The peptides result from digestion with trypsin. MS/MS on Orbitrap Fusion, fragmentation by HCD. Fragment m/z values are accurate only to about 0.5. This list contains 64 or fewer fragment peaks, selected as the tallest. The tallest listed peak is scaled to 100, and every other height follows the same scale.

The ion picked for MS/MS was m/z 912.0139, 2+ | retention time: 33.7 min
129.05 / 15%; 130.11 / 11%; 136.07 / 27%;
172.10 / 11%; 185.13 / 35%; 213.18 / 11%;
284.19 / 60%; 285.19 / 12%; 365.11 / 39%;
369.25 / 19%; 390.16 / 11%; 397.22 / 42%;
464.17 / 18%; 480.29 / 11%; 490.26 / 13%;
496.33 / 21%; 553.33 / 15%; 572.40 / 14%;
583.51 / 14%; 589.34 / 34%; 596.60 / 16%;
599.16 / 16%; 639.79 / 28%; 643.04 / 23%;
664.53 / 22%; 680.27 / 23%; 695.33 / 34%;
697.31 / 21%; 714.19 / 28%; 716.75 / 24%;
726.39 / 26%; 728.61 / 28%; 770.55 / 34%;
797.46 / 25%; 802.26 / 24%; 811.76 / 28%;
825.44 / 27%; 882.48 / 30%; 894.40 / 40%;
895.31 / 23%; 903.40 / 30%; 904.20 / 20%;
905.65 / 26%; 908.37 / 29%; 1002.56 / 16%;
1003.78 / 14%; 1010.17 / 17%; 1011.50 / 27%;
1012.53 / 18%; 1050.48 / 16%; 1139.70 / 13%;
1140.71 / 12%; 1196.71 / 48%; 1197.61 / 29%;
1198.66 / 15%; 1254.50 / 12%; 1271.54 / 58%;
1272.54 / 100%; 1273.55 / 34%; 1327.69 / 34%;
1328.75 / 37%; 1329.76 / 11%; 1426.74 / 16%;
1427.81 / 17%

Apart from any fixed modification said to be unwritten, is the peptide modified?
No, nothing to report.

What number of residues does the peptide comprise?
18 amino acid residues.

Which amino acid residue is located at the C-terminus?
K = lysine.

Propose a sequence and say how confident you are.
ALVIVMGKEGVHGGTLNK
Confidence: very strong

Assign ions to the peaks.
589.34 (y6) | 726.39 (y7) | 825.44 (y8) | 882.48 (y9) | 1011.50 (y10) | 1139.70 (y11) | 1196.71 (y12) | 1327.69 (y13) | 664.53 (y13++) | 1426.74 (y14) | 770.55 (y15++) | 185.13 (b2) | 284.19 (b3) | 397.22 (b4) | 496.33 (b5) | 129.05 (y1-H2O) | 369.25 (a4) | 903.40 (prec-H2O++) | 1012.53 (y10 M+1) | 1140.71 (y11 M+1) | 1197.61 (y12 M+1) | 1427.81 (y14 M+1)